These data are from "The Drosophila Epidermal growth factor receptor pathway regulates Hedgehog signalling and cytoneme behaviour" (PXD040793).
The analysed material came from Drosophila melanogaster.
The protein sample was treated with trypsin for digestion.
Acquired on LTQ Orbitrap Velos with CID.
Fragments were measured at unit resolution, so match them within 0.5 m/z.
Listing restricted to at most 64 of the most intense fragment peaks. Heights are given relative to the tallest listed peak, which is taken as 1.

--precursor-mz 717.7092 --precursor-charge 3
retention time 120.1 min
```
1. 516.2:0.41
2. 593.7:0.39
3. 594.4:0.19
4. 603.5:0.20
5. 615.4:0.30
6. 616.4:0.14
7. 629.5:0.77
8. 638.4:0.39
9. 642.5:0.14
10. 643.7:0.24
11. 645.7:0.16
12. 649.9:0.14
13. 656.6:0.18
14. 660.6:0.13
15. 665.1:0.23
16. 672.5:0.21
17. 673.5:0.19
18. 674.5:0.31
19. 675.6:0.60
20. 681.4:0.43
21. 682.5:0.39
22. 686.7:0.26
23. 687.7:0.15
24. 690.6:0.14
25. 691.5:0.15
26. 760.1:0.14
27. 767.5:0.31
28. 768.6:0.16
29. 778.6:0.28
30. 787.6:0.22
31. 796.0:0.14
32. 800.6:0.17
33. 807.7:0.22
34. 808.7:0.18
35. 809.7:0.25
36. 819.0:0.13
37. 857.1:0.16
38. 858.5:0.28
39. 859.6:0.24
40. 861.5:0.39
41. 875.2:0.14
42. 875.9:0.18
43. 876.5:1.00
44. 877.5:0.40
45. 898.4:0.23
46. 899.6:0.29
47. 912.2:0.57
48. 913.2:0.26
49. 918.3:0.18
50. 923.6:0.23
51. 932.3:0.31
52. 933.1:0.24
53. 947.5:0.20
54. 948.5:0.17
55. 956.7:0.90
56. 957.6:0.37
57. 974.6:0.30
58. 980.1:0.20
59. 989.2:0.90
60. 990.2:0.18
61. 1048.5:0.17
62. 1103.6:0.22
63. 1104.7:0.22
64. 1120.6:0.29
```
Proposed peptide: ADIHVDPILETAC[Carbamidomethyl]TVDLLR
Conf.: firm
Lower-ranked matches: none found
Modifications: carbamidomethylation on C13
Chemical formula: C93H155N25O31S
Calculated mass: 2150.1042 Da
Intensity explained: 31%
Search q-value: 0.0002
Source protein: Golgi complex-localized glycoprotein 1, isoform B (Glg1, M9PIG4)
Observed mass: 2150.106 Da
Peak assignments:
876.5 y7
989.2 b18++
629.5 b12-H2O++
877.5 y7 13C
638.4 b12++
861.5 b8
932.3 b17++
615.4 y5
974.6 b9
1103.6 b10
947.5 y8
1048.5 y9
760.1 b14-H2O++
616.4 y5 13C